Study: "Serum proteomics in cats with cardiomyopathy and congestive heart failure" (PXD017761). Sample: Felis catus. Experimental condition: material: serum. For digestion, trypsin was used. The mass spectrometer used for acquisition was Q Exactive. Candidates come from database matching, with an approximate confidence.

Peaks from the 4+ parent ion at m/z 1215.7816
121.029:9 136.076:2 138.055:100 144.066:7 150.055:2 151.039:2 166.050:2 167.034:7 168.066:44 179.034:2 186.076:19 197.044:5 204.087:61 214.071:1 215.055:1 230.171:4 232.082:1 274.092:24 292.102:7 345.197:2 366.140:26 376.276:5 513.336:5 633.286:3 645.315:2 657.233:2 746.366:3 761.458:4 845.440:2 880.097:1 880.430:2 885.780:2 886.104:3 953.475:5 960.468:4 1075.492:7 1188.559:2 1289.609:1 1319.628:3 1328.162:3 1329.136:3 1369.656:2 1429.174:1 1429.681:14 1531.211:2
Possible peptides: {"(tmt)-DQC(cam)IVDDITYNVN(HexNAc4Hex5NeuAc2)DTFHK(tmt)": 0.90}
Chemical formula: C194[13C]8H317N33[15N]2O99S
Monoisotopic mass: 4859.0777 Da
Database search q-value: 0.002
Measured neutral mass: 4859.097 Da
Order not fixed by the main ion series: Q2-C3, I8-T9, Y10-D14, T15-F16
Labelled peaks:
ion	m/z
imm Y	136.08
HexNAc fragment oxonium	138.06
HexNAc fragment oxonium	144.07
HexNAc-2H2O oxonium	168.07
HexNAc-H2O oxonium	186.08
HexNAc oxonium	204.09
intact tag	230.17
NeuAc-H2O oxonium	274.09
NeuAc oxonium	292.10
b1+	345.20
HexHexNAc oxonium	366.14
y1+	376.28
y2+	513.34
b3+	633.29
HexHexNAcNeuAc oxonium	657.23
b4+	746.37
y4+	761.46
b5+	845.44
Y0+++	885.78
Y1+++	953.48
b6+	960.47
b7+	1075.49
b9+	1289.61
Y0++	1328.16
Y1++	1429.68